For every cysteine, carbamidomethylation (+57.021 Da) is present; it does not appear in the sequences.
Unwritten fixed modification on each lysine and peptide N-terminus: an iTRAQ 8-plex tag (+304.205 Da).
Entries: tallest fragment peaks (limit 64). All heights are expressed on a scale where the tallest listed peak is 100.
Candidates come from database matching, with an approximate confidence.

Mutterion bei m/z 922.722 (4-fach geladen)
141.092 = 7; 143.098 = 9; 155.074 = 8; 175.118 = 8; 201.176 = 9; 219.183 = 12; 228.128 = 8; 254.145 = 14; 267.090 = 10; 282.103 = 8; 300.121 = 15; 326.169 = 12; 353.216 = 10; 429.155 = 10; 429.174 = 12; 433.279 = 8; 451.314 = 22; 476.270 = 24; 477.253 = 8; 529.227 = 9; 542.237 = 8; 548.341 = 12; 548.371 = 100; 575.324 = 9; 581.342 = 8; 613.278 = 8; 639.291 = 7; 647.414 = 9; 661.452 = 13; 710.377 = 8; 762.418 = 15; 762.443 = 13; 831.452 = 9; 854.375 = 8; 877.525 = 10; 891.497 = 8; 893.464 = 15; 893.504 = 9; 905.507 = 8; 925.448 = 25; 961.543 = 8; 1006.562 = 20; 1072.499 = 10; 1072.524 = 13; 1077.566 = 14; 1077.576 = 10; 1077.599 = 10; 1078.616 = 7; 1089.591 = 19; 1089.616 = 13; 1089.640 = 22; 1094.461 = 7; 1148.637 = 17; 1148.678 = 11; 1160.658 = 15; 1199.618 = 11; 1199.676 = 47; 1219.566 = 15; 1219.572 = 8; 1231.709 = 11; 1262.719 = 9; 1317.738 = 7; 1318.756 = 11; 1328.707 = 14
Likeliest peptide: QTIDMLAALGM[Oxidation]SDIPGVVQVEPTAVQQVPFGR
Probability: 85%
Close rivals: nothing close
Explained intensity: 25%
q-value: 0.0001
Protein match: 40S ribosomal protein (Ahy_A02g005651, A0A445E7X0)
Protein's organism: Arachis hypogaea
Neutral mass: 3686.859 Da
Stretches of unproven order: T2-I3, L9-G10, M11-V20, P22-V25, P29-G31
Interpreted peaks: {"1199.676": "y11", "476.270": "y4", "1006.562": "b6", "1148.637": "b8", "893.464": "b5", "762.418": "b4", "1328.707": "y12", "1318.756": "b10", "1077.599": "b7", "647.414": "b3", "831.452": "y7", "575.324": "y5", "433.279": "b1", "175.118": "y1"}

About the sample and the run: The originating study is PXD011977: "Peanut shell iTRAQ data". Source organism: Arachis hypogaea. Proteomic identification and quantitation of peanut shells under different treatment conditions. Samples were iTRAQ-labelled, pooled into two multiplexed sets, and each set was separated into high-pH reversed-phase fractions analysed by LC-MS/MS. Sample details: run type: fraction series; material: shell; extract: high-pH reversed-phase peptide fraction; itraq channels: mixed treatment conditions. Digestion enzyme: trypsin. The peptides were measured on TripleTOF 5600.